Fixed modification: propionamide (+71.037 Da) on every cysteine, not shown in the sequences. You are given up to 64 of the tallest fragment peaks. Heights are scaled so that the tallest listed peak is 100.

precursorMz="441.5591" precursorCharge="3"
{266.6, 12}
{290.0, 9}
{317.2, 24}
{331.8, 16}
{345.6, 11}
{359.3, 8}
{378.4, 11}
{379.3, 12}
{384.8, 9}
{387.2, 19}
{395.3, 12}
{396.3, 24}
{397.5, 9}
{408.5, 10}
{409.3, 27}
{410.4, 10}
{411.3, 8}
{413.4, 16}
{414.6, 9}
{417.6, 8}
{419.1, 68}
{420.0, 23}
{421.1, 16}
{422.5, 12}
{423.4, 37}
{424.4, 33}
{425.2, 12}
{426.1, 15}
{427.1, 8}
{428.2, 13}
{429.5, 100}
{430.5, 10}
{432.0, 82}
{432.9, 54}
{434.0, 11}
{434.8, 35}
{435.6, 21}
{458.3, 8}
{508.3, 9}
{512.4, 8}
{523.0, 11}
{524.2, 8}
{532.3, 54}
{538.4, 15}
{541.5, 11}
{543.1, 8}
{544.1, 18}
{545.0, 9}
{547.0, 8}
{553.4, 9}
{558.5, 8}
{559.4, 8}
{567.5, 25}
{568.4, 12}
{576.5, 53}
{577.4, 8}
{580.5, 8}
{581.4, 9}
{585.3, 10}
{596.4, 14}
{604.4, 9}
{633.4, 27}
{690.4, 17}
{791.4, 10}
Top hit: LKTDTMTLEDR (99%)
Formula: C54H95N15O21S
Calculated mass: 1321.6548 Da
Precursor mass error: +0.5 ppm
Intensity explained: 23%
Cleavages seen: 6 of 10
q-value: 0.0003
Species: Clostridioides difficile
Measured neutral mass: 1321.655 Da
Labelled peaks: y_2 = 290.0, y_3 = 419.1, y_4 = 532.3, y_5 = 633.4, y_5^2 = 317.2, y_9^2 = 541.5, b_4 = 458.3, b_6 = 690.4, b_7 = 791.4, b_7^2 = 396.3, y_3 M+1 = 420.0

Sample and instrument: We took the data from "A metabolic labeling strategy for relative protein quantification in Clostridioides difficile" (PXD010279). Species of origin: Clostridioides difficile 630. Cytosolic protein from sonicated cells, 14N sample mixed 1:1 with 15N heavy standard, SDS-PAGE with 10 gel slices, in-gel trypsin digestion, iRT peptides; nanoLC C18 80 min gradient, LTQ Orbitrap Velos Pro, top-20 DDA. Sample details: strain: 630Δerm; material: cells; extract: cytosolic protein fraction; medium: brain heart infusion (BHI) complex medium; time: late exponential phase; internal standard: 15N-labelled cells grown on 15N-CDCM. The enzyme used for digestion was trypsin. These are CID spectra acquired on LTQ Orbitrap Velos. MS2 resolution: low (0.5 m/z tolerance).